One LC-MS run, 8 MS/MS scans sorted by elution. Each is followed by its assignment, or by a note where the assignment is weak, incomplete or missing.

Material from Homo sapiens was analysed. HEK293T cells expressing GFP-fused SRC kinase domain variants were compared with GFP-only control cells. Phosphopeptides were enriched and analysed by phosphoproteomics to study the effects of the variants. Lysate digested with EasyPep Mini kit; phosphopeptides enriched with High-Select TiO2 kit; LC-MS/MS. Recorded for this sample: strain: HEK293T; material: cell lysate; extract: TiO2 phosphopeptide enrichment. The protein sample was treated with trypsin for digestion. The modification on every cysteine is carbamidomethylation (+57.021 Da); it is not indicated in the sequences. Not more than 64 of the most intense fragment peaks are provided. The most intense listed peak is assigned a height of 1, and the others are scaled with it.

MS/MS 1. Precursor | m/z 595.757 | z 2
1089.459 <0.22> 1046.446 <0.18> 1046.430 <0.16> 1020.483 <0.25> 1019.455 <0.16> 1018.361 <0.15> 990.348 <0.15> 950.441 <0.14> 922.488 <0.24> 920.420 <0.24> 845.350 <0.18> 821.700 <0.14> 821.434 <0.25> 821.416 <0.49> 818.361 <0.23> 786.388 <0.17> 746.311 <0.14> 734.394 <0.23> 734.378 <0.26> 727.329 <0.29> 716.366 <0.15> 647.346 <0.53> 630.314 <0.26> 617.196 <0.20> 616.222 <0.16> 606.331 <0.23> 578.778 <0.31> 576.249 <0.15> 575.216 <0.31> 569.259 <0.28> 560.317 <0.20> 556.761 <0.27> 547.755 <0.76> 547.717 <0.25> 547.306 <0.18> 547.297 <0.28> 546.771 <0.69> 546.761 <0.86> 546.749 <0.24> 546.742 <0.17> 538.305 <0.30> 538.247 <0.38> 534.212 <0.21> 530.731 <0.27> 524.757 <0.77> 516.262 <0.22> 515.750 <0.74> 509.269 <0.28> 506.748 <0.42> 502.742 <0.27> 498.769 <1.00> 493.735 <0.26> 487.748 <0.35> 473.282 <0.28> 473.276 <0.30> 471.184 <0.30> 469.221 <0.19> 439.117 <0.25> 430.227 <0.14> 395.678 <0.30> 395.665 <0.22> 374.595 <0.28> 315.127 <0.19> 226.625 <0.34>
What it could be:
1) TS[+79.9663]TSSSSVQAR [0.65]
2) T[+79.9663]STSSSSVQAR [0.25]
3) TST[+79.9663]SSSSVQAR [0.05]
These differ only in where the modification sits.
Peak annotations, assuming the first:
| m/z | ion |
|---|---|
| 439.117 | b4-H2O |
| 473.282 | y4 |
| 546.771 | precursor-H3PO4²⁺ |
| 560.317 | y5 |
| 630.314 | y6-NH3 |
| 647.346 | y6 |
| 716.366 | y7-H2O |
| 734.378 | y7 |
| 821.416 | y8 |
| 1089.459 | y10 |

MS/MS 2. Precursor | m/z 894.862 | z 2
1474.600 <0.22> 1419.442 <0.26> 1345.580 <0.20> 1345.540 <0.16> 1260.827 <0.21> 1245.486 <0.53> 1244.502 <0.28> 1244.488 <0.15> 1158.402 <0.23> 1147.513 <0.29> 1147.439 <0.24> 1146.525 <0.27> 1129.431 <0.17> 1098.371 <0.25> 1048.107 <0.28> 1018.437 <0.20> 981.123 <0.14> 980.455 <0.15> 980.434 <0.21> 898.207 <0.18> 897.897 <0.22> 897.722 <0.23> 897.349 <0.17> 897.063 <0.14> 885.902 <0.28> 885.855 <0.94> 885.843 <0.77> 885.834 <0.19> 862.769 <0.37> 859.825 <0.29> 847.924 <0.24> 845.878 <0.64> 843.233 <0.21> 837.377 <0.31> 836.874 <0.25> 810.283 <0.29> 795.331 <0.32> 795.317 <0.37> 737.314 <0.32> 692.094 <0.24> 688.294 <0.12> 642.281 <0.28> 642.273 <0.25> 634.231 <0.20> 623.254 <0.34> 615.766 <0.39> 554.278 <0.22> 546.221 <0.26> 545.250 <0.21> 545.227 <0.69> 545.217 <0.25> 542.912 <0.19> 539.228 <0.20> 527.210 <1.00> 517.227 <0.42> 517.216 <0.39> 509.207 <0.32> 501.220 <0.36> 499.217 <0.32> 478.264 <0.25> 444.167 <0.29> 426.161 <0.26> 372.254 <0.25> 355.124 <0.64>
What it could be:
1) AEDGATPS[+79.9663]PSNET[+79.9663]PKK [0.65]
2) AEDGATPS[+79.9663]PS[+79.9663]NETPKK [0.15]
3) AEDGATPSPS[+79.9663]NET[+79.9663]PKK [0.10]
These differ only in where the modification sits.
Peak annotations, assuming the first:
| m/z | ion |
|---|---|
| 355.124 | b4-H2O |
| 372.254 | y3 |
| 426.161 | b5-H2O |
| 444.167 | b5 |
| 517.227 | a6 |
| 527.210 | b6-H2O |
| 545.217 | b6 |
| 642.273 | b7 |
| 737.314 | y13²⁺ |
| 845.878 | precursor-H3PO4²⁺ |
| 885.855 | precursor-H2O²⁺ |
| 980.455 | y8 |
| 1129.431 | y9-H2O |
| 1146.525 | y10-H3PO4 |
| 1147.439 | y9 |
| 1244.502 | y10 |
| 1345.540 | y11 |

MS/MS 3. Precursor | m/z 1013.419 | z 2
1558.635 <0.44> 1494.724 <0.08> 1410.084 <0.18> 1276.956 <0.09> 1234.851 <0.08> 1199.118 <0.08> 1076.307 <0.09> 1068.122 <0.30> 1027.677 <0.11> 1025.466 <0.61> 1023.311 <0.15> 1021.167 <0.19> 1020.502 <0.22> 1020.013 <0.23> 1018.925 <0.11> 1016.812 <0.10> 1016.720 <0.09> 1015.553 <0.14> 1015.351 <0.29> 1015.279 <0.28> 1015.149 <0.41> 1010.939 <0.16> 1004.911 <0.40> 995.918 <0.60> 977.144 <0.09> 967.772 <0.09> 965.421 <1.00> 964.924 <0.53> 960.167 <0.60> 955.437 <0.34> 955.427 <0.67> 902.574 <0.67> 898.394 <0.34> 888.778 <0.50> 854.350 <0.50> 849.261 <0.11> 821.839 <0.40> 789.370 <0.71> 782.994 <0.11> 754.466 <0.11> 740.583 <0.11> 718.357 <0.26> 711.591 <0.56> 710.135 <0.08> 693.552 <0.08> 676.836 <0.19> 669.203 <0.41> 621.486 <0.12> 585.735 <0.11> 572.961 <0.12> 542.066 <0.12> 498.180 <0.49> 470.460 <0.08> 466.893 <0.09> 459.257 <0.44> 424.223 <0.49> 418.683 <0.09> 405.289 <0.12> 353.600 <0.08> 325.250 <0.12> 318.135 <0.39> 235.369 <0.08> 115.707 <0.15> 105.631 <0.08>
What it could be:
1) TESSPSEASQHS[+79.9663]MQSPQK [0.35]
2) T[+79.9663]ESSPSEASQHSMQSPQK [0.10]
3) TESSPSEAS[+79.9663]QHSMQSPQK [0.05]
4) something unlisted [0.50]
These differ only in where the modification sits.
Peak annotations, assuming the first:
| m/z | ion |
|---|---|
| 318.135 | b3 |
| 459.257 | y4 |
| 718.357 | y6 |
| 1004.911 | precursor-NH3²⁺ |

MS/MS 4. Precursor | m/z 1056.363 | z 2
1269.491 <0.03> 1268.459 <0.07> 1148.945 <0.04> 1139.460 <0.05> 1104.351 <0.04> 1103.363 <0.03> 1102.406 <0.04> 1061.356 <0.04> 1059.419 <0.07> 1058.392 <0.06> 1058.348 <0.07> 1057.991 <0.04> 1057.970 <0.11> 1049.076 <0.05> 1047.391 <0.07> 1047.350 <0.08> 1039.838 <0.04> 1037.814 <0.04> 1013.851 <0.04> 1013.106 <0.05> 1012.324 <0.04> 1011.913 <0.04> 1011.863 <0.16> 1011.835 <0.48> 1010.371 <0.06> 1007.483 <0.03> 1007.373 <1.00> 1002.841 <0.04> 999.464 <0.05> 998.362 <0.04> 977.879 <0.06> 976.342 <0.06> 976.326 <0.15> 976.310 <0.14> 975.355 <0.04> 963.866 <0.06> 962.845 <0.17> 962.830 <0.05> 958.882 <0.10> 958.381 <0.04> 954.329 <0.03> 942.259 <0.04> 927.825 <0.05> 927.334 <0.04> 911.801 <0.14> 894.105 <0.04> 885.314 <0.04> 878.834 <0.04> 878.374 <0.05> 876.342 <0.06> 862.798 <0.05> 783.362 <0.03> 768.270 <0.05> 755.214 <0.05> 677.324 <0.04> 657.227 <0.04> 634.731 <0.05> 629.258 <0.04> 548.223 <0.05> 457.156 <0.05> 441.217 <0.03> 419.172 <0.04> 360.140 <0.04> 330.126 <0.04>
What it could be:
1) RQY[+79.9663]HESEEES[+79.9663]EEEEAA [0.60]
2) RQYHES[+79.9663]EEES[+79.9663]EEEEAA [0.25]
These differ only in where the modification sits.
Peak annotations, assuming the first:
| m/z | ion |
|---|---|
| 419.172 | y4 |
| 548.223 | y5 |
| 634.731 | b9²⁺ |
| 862.798 | b13-H3PO4²⁺ |
| 911.801 | b13²⁺ |
| 927.334 | b14-H3PO4²⁺ |
| 962.845 | b15-H3PO4²⁺ |
| 976.310 | b14²⁺ |
| 1002.841 | b15-H2O²⁺ |
| 1007.373 | precursor-H3PO4²⁺ |
| 1010.371 | b7 |
| 1011.835 | b15²⁺ |
| 1047.350 | precursor-H2O²⁺ |
| 1268.459 | b9 |

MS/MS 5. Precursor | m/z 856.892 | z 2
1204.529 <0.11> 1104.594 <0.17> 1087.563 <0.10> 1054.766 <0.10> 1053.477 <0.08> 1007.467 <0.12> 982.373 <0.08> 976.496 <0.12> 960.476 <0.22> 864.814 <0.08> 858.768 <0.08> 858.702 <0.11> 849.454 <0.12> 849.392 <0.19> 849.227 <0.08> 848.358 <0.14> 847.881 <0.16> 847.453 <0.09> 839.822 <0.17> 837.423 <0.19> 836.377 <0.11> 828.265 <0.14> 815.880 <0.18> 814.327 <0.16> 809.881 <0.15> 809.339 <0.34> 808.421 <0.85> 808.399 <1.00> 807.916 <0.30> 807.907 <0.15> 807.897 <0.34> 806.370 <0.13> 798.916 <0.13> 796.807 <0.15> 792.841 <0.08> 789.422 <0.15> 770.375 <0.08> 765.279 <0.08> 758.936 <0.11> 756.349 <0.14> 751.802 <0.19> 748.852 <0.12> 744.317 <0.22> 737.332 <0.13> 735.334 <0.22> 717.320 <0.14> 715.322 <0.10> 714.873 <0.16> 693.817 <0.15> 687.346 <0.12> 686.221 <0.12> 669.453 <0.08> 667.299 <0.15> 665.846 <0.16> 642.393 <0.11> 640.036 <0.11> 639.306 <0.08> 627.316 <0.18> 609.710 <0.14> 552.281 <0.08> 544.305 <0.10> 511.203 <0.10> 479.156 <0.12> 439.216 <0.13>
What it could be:
1) SES[+79.9663]PQKEDGLSSQLK [0.80]
2) S[+79.9663]ESPQKEDGLSSQLK [0.10]
These differ only in where the modification sits.
Peak annotations, assuming the first:
| m/z | ion |
|---|---|
| 544.305 | y5-H2O |
| 639.306 | b6-H3PO4 |
| 748.852 | y13²⁺ |
| 807.897 | precursor-H3PO4²⁺ |
| 847.453 | y8 |
| 847.881 | precursor-H2O²⁺ |
| 976.496 | y9 |
| 1053.477 | b10-H3PO4 |
| 1087.563 | y10-NH3 |
| 1104.594 | y10 |

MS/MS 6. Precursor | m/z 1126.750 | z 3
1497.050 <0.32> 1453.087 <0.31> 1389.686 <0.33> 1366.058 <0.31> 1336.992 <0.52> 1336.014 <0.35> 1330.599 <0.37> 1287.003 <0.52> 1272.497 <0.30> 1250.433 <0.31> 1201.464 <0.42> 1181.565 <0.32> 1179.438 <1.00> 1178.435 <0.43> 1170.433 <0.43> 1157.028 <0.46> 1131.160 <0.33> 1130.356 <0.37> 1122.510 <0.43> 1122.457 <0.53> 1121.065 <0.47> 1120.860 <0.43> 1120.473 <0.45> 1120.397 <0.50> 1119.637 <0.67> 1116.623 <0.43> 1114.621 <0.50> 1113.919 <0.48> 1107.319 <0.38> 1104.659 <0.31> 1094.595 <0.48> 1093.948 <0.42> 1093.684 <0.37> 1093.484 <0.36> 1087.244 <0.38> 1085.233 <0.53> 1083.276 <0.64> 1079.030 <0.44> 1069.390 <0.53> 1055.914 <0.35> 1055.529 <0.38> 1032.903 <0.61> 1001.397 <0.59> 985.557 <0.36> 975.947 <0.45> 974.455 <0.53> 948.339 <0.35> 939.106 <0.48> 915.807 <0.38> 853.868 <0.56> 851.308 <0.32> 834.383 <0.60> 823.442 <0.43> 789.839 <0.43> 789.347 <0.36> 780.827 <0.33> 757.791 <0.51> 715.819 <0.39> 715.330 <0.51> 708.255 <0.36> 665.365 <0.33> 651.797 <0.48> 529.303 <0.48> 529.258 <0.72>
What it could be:
1) DGESDGFADEEES[+79.9663]GEEGEEDQEEGREPGAGR [0.60]
2) something unlisted [0.40]
Peak annotations:
| m/z | ion |
|---|---|
| 529.258 | y10²⁺ |
| 708.255 | b7 |
| 715.330 | y13²⁺ |
| 1113.919 | y20²⁺ |
| 1121.065 | precursor-NH3³⁺ |
| 1178.435 | y21²⁺ |
| 1287.003 | y24-H3PO4²⁺ |
| 1336.014 | y24²⁺ |

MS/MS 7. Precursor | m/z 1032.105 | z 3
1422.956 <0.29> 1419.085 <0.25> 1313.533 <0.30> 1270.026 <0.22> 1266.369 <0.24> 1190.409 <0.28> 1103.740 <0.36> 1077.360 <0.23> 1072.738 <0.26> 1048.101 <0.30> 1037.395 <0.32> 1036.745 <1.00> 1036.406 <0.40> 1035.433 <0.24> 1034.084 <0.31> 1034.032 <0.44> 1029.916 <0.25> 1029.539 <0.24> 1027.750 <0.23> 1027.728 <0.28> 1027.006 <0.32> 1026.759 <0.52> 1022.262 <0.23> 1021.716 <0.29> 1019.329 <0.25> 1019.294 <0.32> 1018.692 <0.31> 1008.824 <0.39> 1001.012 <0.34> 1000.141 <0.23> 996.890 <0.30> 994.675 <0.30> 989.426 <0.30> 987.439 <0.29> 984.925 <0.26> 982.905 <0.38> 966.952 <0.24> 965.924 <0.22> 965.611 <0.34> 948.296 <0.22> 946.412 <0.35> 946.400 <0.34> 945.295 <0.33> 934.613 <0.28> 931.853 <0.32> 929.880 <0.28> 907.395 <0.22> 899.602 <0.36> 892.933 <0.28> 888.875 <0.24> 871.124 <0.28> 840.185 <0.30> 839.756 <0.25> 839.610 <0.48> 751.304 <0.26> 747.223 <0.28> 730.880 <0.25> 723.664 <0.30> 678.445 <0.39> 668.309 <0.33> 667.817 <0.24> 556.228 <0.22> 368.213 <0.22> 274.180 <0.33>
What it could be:
1) AGEPNSPDAEEANS[+79.9663]PDVTAGCDPAGVHPPR [0.45]
2) AGEPNSPDAEEANSPDVT[+79.9663]AGCDPAGVHPPR [0.10]
3) something unlisted [0.45]
These differ only in where the modification sits.
Peak annotations, assuming the first:
| m/z | ion |
|---|---|
| 556.228 | b6 |
| 667.817 | y13²⁺ |
| 1270.026 | y24²⁺ |
| 1313.533 | y25²⁺ |
| 1419.085 | y27²⁺ |

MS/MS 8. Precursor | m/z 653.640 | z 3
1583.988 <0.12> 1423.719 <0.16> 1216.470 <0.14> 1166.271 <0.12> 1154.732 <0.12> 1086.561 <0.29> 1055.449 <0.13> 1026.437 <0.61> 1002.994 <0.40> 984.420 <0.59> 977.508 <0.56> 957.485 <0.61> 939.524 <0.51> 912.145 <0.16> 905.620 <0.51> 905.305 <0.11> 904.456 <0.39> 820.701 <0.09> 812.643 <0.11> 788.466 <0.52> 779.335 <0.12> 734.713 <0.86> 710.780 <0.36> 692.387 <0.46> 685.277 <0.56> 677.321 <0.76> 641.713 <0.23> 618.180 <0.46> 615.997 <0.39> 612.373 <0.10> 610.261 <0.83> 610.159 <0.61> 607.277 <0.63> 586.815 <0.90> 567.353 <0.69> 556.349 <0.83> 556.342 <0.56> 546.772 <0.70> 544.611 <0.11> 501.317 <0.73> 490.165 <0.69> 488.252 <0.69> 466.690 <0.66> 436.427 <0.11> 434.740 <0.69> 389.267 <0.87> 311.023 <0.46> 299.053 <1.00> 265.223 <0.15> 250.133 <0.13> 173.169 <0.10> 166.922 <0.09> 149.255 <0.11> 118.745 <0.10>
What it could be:
1) LKT[+79.9663]PSTPVACST[+79.9663]PAQLK [0.20]
2) LKTPST[+79.9663]PVACST[+79.9663]PAQLK [0.15]
3) LKTPS[+79.9663]TPVACST[+79.9663]PAQLK [0.15]
4) LKT[+79.9663]PST[+79.9663]PVACSTPAQLK [0.10]
5) something unlisted [0.40]
These differ only in where the modification sits.
Peak annotations, assuming the first:
| m/z | ion |
|---|---|
| 488.252 | b9²⁺ |
| 556.349 | y5 |
| 607.277 | b5 |
| 904.456 | b8 |
| 957.485 | b9-H2O |
| 984.420 | y8 |
| 1055.449 | y9 |